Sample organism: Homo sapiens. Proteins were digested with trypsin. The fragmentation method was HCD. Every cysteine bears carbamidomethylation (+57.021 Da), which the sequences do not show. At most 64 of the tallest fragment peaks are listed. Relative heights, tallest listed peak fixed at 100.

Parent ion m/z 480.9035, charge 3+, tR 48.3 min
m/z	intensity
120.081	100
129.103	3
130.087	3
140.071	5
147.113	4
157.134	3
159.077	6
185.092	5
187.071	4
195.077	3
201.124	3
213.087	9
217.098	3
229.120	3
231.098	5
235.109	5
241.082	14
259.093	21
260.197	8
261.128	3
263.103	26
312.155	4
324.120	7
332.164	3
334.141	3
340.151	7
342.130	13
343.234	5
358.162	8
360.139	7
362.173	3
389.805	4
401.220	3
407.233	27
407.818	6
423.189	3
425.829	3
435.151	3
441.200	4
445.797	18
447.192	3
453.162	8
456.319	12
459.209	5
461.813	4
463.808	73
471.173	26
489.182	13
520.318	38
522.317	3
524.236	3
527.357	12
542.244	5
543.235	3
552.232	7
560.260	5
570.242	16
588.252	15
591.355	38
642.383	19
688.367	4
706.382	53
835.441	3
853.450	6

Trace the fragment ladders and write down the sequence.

The 3+ precursor at m/z 480.9035 corresponds to a neutral mass of 1439.689 Da.

y-ion series, C-terminus onward, starting at 19.018 (water plus a proton):
y1 147.113: +128.095 = K
y2 260.197: +113.084 = L/I
y3 407.233: +147.036 = M(+15.99)
y4 520.318: +113.085 = L/I
y5 591.355: +71.037 = A
y6 706.382: +115.027 = D
y7 853.450: +147.068 = F
Taking the last y ion from MH+ leaves 587.25 = unidentified residues

Reading from the N-terminal end, the b series starts at a proton (1.007):
b2 231.098: +230.091 = maybe E + T, or M + V; order not shown
b3 360.139: +129.041 = E
b4 489.182: +129.043 = E
b5 588.252: +99.070 = V

These steps get as far as [gap 230.091]EEVFDALM[+15.9949]LK, leaving the gaps open. L = Leu or Ile.

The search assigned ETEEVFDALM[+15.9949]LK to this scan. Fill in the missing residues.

230.091 Da is ET, whose residues add up to 230.090.
Whole peptide: calculated 1439.685 Da, measured 1439.689.

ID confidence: secure, 99%
Assignments: 120.08 = Imm-F; 129.10 = y1-H2O+; 130.09 = y1-NH3+; 147.11 = y1+; 159.08 = internal DA-CO; 187.07 = internal DA; 201.12 = internal EV-CO; 213.09 = b2-H2O+; 229.12 = internal EV; 231.10 = b2+; 235.11 = internal FD-CO; 241.08 = internal EE-H2O; 259.09 = internal EE; 260.20 = y2+; 261.13 = internal LM[+15.9949]; 263.10 = internal FD; 332.16 = internal ALM[+15.9949]; 334.14 = internal FDA; 340.15 = internal EEV-H2O; 342.13 = b3-H2O+; 343.23 = y3-CH4SO+; 358.16 = internal EEV; 360.14 = b3+; 362.17 = internal VFD; 407.23 = y3+; 447.19 = internal DALM[+15.9949]; 456.32 = y4-CH4SO+; 459.21 = internal TEEV; 471.17 = b4-H2O+; 489.18 = b4+; 520.32 = y4+; 527.36 = y5-CH4SO+; 560.26 = a5+; 570.24 = b5-H2O+; 588.25 = b5+; 591.36 = y5+; 642.38 = y6-CH4SO+; 688.37 = y6-H2O+; 706.38 = y6+; 835.44 = y7-H2O+; 853.45 = y7+